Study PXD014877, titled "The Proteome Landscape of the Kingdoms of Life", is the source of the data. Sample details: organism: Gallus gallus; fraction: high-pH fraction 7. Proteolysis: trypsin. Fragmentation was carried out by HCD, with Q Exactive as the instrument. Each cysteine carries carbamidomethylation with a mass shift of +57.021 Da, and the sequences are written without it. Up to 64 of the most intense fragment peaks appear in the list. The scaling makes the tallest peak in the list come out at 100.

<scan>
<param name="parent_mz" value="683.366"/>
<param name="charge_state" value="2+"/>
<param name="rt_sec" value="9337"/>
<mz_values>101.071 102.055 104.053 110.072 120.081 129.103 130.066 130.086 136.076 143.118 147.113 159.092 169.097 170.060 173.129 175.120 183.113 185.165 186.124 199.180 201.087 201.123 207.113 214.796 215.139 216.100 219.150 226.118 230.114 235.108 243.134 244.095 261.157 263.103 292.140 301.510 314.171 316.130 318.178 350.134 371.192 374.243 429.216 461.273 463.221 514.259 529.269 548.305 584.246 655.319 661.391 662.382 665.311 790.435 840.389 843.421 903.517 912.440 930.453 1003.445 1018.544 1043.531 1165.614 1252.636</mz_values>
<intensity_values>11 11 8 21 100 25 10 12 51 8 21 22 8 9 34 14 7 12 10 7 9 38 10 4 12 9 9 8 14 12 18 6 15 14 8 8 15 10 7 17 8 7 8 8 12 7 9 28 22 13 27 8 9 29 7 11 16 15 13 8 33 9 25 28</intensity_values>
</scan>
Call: ISFDLEISSLNK (99%)
Modifications: none
Bonds covered: 11 of 11
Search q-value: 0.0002
Source protein: Regulator of G protein signaling 14 (RGS14, A0A8V0YCJ2)
Organism: Gallus gallus
Order taken from the database: none
Assignments:
- 120.08: imm. F
- 201.12: b2
- 173.13: a2
- 1018.54: y9
- 790.44: y7
- 548.31: y5
- 1252.64: y11
- 661.39: y6
- 1165.61: y10
- 129.10: y1-H2O
- 147.11: y1
- 243.13: int LE
- 350.13: int SFD
- 903.52: y8
- 261.16: y2
- 263.10: int FD
- 215.14: int LE-CO
- 235.11: int SF
- 130.09: y1-NH3
- 463.22: b4
- 102.06: imm. E
- 207.11: int SF-CO
- 461.27: y4
- 183.11: b2-H2O
- 374.24: y3